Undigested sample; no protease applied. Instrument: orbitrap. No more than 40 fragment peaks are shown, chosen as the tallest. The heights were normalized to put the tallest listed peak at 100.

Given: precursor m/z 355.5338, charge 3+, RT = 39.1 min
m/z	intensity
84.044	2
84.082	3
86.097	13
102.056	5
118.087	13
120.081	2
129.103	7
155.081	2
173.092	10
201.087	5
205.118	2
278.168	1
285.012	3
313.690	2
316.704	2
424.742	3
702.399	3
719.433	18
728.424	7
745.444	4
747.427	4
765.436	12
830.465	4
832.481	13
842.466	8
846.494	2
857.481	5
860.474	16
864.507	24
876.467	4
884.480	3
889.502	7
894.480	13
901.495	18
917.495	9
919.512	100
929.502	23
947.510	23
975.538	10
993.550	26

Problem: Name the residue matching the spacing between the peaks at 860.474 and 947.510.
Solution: Taking the difference yields 87.036, in agreement with serine (S), residue mass 87.032.

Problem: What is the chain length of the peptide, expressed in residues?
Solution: 9 residues long.

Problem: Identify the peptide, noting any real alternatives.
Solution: AEIRRFSSV
Est. probability: 0.99
Could also be: none found

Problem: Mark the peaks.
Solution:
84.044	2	Imm-E-H2O
84.082	3	unknown
86.097	13	Imm-L/I
102.056	5	Imm-E
118.087	13	y1
120.081	2	Imm-F
129.103	7	unknown
155.081	2	unknown
173.092	10	a2
201.087	5	b2
205.118	2	y2
278.168	1	unknown
285.012	3	unknown
313.690	2	b5++
316.704	2	unknown
424.742	3	unknown
702.399	3	unknown
719.433	18	unknown
728.424	7	unknown
745.444	4	unknown
747.427	4	unknown
765.436	12	unknown
830.465	4	unknown
832.481	13	a7
842.466	8	b7-H2O
846.494	2	y7-H2O
857.481	5	unknown
860.474	16	b7
864.507	24	y7
876.467	4	unknown
884.480	3	unknown
889.502	7	unknown
894.480	13	unknown
901.495	18	unknown
917.495	9	unknown
919.512	100	a8
929.502	23	b8-H2O
947.510	23	b8
975.538	10	y8-H2O
993.550	26	y8

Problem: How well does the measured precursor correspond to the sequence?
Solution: Calculated m/z: 355.5331; error: +2.0 ppm.

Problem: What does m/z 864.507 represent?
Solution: The peak at m/z 864.507 is the ion y7, which here means the last 7 residues (IRRFSSV), charge 1+.

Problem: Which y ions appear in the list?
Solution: y1, y2, y7 and y8.

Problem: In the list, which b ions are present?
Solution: b2, b5, b7 and b8.